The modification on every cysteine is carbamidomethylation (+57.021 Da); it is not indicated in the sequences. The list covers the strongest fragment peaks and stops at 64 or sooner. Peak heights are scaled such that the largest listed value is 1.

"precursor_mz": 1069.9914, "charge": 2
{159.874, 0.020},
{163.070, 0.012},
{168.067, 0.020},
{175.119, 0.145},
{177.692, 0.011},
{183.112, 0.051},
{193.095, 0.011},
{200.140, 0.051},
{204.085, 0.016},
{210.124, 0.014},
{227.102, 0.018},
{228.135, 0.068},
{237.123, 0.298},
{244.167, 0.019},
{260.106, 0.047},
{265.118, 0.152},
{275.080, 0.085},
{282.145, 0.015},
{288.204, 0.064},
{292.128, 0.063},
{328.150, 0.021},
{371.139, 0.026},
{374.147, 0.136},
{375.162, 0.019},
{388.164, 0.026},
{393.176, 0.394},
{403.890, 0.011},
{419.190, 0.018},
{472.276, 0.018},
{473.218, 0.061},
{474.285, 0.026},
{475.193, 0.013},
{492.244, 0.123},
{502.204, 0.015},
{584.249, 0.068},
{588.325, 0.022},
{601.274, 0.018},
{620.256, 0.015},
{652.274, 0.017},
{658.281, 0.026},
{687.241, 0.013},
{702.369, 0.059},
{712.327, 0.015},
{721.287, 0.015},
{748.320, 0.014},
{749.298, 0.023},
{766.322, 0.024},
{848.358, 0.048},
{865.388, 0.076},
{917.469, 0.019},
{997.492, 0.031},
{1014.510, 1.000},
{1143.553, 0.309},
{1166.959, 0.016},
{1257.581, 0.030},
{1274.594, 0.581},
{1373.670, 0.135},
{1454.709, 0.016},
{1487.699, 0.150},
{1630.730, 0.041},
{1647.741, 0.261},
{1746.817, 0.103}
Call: TYQVCNVMEPSQNNWLR (prob. 0.99)
Modified residues: only the fixed ones
Formula: C91H139N27O29S2
Mass error: +0.4 ppm
Bond coverage: 14 of 16
Protein match: Ephrin type-A receptor 4 (EPHA4, P54764)
Location: 69-85
Taxon: Homo sapiens
Neutral mass: 2137.968 Da
Marked peaks: {"y1": 175.119, "int(QV-CO)": 200.140, "int(EP)": 227.102, "int(QV)": 228.135, "a2": 237.123, "int(VC)": 260.106, "b2": 265.118, "int(CN)": 275.080, "y2": 288.204, "int(YQ)": 292.128, "int(VCN)": 374.147, "b3-H2O": 375.162, "int(QVC)": 388.164, "b3": 393.176, "int(VCNV)": 473.218, "y3": 474.285, "b4": 492.244, "int(QVCN)": 502.204, "y4": 588.325, "b5": 652.274, "y5": 702.369, "b6-H2O": 748.320, "b6-NH3": 749.298, "b6": 766.322, "b7-NH3": 848.358, "b7": 865.388, "y7": 917.469, "y8-NH3": 997.492, "y8": 1014.510, "y9": 1143.553, "y10-NH3": 1257.581, "y10": 1274.594, "y11": 1373.670, "y12": 1487.699, "y13-NH3": 1630.730, "y13": 1647.741, "y14": 1746.817}

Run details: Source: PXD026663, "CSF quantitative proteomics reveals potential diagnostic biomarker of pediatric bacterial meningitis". Material from Homo sapiens was analysed. Sample conditions: material: cerebrospinal fluid. Enzyme: trypsin. For these measurements the instrument was Q Exactive. These are deconvoluted peaks, so an ion of higher charge, the precursor included, can appear at its 1+ m/z.